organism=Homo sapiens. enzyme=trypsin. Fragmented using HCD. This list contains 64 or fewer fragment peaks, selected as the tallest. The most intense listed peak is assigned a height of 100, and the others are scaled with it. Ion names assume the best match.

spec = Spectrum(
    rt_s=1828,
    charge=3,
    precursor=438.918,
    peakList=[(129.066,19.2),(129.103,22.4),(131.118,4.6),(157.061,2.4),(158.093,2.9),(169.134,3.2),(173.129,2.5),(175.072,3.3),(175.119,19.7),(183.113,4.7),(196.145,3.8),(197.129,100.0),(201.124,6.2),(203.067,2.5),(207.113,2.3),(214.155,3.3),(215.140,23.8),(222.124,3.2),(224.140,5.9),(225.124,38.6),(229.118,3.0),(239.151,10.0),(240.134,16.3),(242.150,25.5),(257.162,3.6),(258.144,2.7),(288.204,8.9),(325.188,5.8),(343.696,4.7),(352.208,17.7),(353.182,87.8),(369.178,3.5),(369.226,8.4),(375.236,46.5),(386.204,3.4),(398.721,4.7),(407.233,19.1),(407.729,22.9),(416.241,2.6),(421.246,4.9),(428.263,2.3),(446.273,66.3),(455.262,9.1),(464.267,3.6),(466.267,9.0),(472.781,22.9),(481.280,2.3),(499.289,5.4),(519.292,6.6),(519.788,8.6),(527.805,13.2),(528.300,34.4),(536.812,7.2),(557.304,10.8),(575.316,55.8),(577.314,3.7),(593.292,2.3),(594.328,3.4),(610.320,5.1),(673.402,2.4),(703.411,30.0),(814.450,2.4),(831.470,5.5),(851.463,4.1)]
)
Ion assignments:
175.119	y1
288.204	y2
375.236	y3
446.273	y4
575.316	y5
703.411	y6
352.208	y6++
831.470	y7
416.241	y7++
472.781	y8++
536.812	y9++
158.093	y1-NH3
428.263	y4-H2O
557.304	y5-H2O
343.696	y6-NH3++
814.450	y7-NH3
407.233	y7-H2O++
407.729	y7-NH3++
464.267	y8-NH3++
527.805	y9-H2O++
528.300	y9-NH3++
225.124	b2-H2O
353.182	b3-H2O
466.267	b4-H2O
594.328	b5-H2O
851.463	b7-H2O
215.140	a2
173.129	int. SL-CO
183.113	int. SL-H2O
201.124	int. SL
214.155	int. IQ-CO
240.134	int. KE-H2O
242.150	int. IQ
257.162	int. QK
258.144	int. KE
386.204	int. QKE
499.289	int. LQKE
Proposed peptides:
- EIQLQKEASLR (0.99)
Molecular formula: C56H99N17O19; Calculated monoisotopic mass: 1313.7303 Da; Bond coverage: 9 of 10; Neutral mass: 1313.732 Da